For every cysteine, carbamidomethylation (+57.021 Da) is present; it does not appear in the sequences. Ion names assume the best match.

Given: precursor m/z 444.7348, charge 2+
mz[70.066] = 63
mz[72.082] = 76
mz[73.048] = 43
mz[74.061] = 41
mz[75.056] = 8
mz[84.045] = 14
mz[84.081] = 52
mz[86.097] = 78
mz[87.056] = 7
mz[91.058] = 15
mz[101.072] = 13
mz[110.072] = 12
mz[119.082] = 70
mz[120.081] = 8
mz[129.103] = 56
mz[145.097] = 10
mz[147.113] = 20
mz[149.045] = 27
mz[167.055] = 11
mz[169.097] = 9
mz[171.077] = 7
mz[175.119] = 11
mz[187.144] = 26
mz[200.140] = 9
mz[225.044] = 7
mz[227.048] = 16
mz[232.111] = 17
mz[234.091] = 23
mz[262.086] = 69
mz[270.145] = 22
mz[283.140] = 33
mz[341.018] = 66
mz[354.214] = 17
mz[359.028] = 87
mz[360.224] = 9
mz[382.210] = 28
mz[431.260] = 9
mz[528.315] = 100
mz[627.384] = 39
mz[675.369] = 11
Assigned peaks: immonium P at 70.066, immonium V at 72.082, a1+ at 74.061, immonium K-NH3 at 84.081, immonium N at 87.056, y1-H2O+ at 129.103, y1+ at 147.113, a2+ at 234.091, b2+ at 262.086, internal PAN at 283.140, y3+ at 360.224, internal VPAN at 382.210, y4+ at 431.260, y5+ at 528.315, y6+ at 627.384
Best match: TCVPANVK
Certainty: 99%
Chemical formula: C37H65N11O12S
Mass error: +1.8 ppm
Intensity explained: 50%
Bonds covered: 5 of 7
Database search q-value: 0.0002
Protein match: PTS system sorbose subfamily IIB component (ANACAC_02670, B0MGF9)
Residues: 52-59

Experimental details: Species listed for the study: Anaerostipes caccae and Pseudoramibacter alactolyticus. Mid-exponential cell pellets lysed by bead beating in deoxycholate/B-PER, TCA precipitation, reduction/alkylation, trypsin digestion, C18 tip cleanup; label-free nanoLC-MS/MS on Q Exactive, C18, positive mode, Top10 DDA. Experimental condition: material: cells; time: mid-exponential phase. Peptides were produced with trypsin as the protease. Acquired on Q Exactive with HCD.